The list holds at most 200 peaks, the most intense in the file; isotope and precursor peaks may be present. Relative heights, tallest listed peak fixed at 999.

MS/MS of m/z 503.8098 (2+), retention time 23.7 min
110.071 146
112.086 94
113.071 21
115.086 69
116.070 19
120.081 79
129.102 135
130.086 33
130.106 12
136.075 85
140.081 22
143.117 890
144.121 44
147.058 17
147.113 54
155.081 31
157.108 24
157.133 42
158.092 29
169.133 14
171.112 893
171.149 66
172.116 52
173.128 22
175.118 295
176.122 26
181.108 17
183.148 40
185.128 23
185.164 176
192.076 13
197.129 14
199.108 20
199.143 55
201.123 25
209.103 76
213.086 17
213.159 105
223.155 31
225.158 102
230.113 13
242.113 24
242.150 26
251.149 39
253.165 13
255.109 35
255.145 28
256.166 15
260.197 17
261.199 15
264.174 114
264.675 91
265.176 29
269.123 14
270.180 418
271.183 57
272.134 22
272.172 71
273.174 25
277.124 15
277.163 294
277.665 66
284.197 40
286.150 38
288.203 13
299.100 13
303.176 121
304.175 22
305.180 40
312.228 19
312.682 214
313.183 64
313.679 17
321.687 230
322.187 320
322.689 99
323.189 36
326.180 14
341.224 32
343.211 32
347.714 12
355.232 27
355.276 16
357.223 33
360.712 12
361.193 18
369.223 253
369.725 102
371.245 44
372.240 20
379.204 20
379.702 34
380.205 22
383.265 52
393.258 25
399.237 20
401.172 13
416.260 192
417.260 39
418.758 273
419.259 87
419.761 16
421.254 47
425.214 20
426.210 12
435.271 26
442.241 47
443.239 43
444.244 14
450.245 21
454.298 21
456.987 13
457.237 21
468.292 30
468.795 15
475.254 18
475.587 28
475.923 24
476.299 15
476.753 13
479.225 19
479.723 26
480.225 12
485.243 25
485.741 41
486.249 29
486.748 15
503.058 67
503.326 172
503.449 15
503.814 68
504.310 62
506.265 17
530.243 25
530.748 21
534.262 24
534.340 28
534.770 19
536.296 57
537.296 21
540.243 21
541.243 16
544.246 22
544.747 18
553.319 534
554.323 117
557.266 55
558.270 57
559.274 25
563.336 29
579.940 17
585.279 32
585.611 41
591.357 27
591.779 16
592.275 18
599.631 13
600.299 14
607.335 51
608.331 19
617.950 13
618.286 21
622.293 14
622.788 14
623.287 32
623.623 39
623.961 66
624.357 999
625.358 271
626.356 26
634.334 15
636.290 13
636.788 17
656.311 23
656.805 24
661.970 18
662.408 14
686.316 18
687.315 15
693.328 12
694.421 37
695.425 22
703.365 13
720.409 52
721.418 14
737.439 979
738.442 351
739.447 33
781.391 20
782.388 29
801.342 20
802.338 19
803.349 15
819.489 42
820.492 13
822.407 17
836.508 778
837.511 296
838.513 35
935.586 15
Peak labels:
  175.118 y1 +R
  303.176 y2 +Q
  416.260 y3 +I
  553.319 y4 +H
  277.163 y4²⁺
  624.357 y5 +A
  312.682 y5²⁺
  737.439 y6 +L
  369.223 y6²⁺
  836.508 y7 +V
  418.758 y7²⁺
  468.292 y8²⁺ +V
  171.112 b2 +AV
  270.180 b3 +V
  383.265 b4 +L
  454.298 b5 +A
  591.357 b6 +H
  157.108 y1-H2O
  158.092 y1-NH3
  286.150 y2-NH3
  399.237 y3-NH3
  536.296 y4-NH3
  607.335 y5-NH3
  720.409 y6-NH3
  360.712 y6-NH3²⁺
  143.117 a2
  157.133 int LA-CO
  171.149 int VV-CO
  181.108 int AH-CO
  185.128 int LA
  185.164 int VL-CO
  199.143 int VV
  209.103 int AH
  213.159 int VL
  223.155 int HI-CO
  242.150 int IQ
  251.149 int HI
  284.197 int VLA
  312.228 int VVL
  322.187 int LAH
  421.254 int VLAH
  435.271 int LAHI
  450.245 int AHIQ
  110.071 H immonium
  112.086 R-NH3 immonium
  144.121 a2+i
  172.116 b2+i
  176.122 y1+i
  271.183 b3+i
  277.665 y4²⁺+i
  313.183 y5²⁺+i
  323.189 int LAH+i
  369.725 y6²⁺+i
  417.260 y3+i
  419.259 y7²⁺+i
  419.761 y7²⁺+2i
  468.795 y8²⁺+i
  537.296 y4-NH3+i
  554.323 y4+i
  625.358 y5+i
  626.356 y5+2i
  721.418 y6-NH3+i
  738.442 y6+i
  739.447 y6+2i
  837.511 y7+i
  838.513 y7+2i
Candidate: AVVLAHIQR
Confidence: 0.99
Chemical formula: C45H79N15O11; Bonds covered: 8 of 8; Precursor neutral mass: 1005.605 Da; Residues the ladder does not order: none

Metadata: enzyme=trypsin. Measured on Orbitrap Exploris 480 (HCD).